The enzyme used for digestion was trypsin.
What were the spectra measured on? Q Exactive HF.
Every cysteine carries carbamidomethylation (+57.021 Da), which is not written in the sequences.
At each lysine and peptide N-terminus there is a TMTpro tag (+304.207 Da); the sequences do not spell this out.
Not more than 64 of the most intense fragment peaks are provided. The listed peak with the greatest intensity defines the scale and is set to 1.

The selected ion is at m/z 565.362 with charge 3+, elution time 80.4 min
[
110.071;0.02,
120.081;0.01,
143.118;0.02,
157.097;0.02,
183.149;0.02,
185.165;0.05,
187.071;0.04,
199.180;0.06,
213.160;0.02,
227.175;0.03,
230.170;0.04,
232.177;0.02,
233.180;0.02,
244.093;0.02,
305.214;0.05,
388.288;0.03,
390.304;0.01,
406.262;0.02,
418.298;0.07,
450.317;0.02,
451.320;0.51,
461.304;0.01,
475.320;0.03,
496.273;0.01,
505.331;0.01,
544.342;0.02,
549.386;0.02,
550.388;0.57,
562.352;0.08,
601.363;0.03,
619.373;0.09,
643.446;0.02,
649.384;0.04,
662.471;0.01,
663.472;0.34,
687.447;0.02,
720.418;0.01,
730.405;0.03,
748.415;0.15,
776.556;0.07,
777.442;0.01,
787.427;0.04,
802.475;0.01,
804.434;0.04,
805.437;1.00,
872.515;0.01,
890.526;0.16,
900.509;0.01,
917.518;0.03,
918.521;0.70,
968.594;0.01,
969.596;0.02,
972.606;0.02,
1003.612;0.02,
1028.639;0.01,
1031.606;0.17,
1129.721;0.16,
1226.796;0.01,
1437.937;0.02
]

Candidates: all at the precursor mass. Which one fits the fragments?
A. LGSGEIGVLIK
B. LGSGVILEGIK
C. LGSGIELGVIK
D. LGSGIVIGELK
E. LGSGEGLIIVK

Answer: E

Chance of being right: 99%
Fragment assignments:
int. IV-CO 185.165
int. GE 187.071
int. LI-CO 199.180
int. IV 213.160
int. LI 227.175
int. GEG 244.093
tag ion 305.214
a1 390.304
b1 418.298
y1 451.320
b2 475.320
b3-H2O 544.342
y2 550.388
b3 562.352
b4-H2O 601.363
b4 619.373
y3 663.472
a5 720.418
b5-H2O 730.405
b5 748.415
y4 776.556
a6 777.442
b6-H2O 787.427
b6 805.437
a7 890.526
b7-H2O 900.509
b7 918.521
a8 1003.612
b8 1031.606
Probably co-isolated: TVSGVNGPLVILDHVK (4+, m/z 564.84): b2 505.331, b4 649.384, y3 687.447, y4 802.475, y6 1028.639